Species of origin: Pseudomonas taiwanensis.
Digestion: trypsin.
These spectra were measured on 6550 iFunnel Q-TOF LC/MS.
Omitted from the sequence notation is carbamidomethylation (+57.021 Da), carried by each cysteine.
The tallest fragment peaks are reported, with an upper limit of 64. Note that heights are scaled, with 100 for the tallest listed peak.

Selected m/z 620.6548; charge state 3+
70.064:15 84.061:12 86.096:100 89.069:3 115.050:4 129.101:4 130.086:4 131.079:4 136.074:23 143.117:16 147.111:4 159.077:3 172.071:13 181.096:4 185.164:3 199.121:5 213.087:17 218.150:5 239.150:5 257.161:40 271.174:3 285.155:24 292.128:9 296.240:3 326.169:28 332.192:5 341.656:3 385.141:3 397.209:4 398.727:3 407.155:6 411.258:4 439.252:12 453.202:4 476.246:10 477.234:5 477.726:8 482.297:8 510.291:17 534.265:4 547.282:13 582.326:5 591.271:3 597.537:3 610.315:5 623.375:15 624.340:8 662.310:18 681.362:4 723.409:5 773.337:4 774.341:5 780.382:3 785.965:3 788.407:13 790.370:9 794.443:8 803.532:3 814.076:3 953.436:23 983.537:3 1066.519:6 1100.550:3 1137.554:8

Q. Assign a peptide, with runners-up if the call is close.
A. GGGIPDLIAIYQDASGNAK
Confidence: firm, 99%

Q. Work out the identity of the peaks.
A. 147.111: y1 | 218.150: y2 | 332.192: y3 | 476.246: y5 | 547.282: y6 | 662.310: y7 | 790.370: y8 | 953.436: y9 | 1066.519: y10 | 1137.554: y11 | 788.407: y15 2+ | 115.050: b2 | 172.071: b3 | 285.155: b4 | 610.315: b7 | 723.409: b8 | 794.443: b9 | 129.101: y1-H2O | 130.086: y1-NH3 | 773.337: y8-NH3 | 257.161: a4 | 582.326: a7 | 159.077: int AS | 213.087: int PD | 292.128: int YQ | 326.169: int IPD | 407.155: int YQD | 439.252: int IPDL | 510.291: int PDLIA | 623.375: int PDLIAI | 70.064: imm P | 86.096: imm L/I | 136.074: imm Y

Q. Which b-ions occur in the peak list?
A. b2, b3, b4, b7, b8 and b9.

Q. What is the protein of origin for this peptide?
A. Ketol-acid reductoisomerase (NADP(+)) (ilvC, A0A7L9GLI5), residues 143 to 161.

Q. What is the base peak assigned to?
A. The peak at m/z 86.096 belongs to imm L/I, i.e. the immonium ion of leucine or isoleucine.